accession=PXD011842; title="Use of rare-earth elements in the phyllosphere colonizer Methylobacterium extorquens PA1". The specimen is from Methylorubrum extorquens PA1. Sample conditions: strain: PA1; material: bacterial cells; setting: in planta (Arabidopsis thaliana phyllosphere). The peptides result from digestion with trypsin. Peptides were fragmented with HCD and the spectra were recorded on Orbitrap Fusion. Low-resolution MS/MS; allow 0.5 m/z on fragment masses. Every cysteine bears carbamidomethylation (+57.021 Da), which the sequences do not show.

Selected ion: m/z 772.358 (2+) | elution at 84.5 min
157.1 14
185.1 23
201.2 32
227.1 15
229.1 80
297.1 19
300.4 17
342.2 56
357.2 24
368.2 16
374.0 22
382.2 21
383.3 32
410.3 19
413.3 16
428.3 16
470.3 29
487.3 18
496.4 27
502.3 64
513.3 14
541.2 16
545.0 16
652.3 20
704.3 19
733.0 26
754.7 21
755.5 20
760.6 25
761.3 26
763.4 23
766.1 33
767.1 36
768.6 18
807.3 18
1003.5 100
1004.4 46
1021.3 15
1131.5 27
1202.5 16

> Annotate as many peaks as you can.
y3+ +MSH (374.0), y4+ +L (487.3), y6+ +CC (807.3), y8+ +PV (1003.5), y8++ (502.3), y10+ +GA (1131.5), y11+ +A (1202.5), b2+ +DL (229.1), b3+ +L (342.2), b4+ +A (413.3), b5+ +G (470.3), b6+ +A (541.2), a2+ (201.2), a6+ (513.3), prec-H2O++ (763.4), y8+ 13C (1004.4)

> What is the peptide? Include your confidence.
#1 DLLAGAPVCCLMSH	0.99